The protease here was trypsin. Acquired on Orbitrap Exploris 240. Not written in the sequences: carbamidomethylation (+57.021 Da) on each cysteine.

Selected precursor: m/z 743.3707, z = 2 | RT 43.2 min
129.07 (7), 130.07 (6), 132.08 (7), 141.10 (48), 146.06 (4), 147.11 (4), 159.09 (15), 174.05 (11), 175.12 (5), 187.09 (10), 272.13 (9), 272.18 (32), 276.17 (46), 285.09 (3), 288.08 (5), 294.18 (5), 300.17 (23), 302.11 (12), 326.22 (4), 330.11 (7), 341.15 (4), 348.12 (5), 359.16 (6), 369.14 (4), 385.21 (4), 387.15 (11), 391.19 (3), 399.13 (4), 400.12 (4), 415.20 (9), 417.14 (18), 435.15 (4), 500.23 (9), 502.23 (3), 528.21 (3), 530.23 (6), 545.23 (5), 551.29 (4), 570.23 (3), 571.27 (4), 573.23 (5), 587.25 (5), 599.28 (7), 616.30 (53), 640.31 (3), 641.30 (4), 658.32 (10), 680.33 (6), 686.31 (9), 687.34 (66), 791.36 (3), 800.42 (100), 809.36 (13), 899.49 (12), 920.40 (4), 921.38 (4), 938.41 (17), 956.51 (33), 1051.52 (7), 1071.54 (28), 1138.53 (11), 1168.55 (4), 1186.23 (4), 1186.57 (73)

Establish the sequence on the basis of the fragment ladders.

In neutral form, the 2+ precursor at m/z 743.3707 has a mass of 1484.727 Da.

y ions in order from the C-terminus, measured from water plus a proton (19.018):
y1 175.12: +156.10 = R
y2 276.17: +101.05 = T
y3 391.19: +115.02 = D
y5 616.30: +225.11 = possibly P + Q
y6 687.34: +71.04 = A
y7 800.42: +113.08 = L/I
y8 899.49: +99.07 = V
y9 956.51: +57.02 = G
y10 1071.54: +115.03 = D
y11 1186.57: +115.03 = D
From the final y ion to the full peptide (MH+): 299.16 = possibly L/I + W

b fragments, read from the N-terminus, starting with one proton (1.007):
b2 300.17: +299.16 = possibly L/I + W
b3 415.20: +115.03 = D
b4 530.23: +115.03 = D
b5 587.25: +57.02 = G
b6 686.31: +99.06 = V

Partial sequence: <299.16>DDGVLA<225.11>DTR. Any L could be I.

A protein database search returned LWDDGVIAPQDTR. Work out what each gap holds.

299.16: LW, 299.163 by calculation
225.11: PQ, 225.111 by calculation
The peptide's calculated mass is 1484.726 Da.

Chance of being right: 0.99
Peak labels:
y1 175.12
y2 276.17
y3 391.19
y5 616.30
y6 687.34
y7 800.42
y8 899.49
y9 956.51
y10 1071.54
y11 1186.57
b2 300.17
b3 415.20
b4 530.23
b5 587.25
b6 686.31
y5-NH3 599.28
y11-H2O 1168.55
a2 272.18
a4 502.23
a6 658.32
int(DGV) 272.13
int(DDG) 288.08
int(WD) 302.11
int(PQD) 341.15
int(DGVI) 385.21
int(DDGV) 387.15
int(WDD) 417.14
imm W 159.09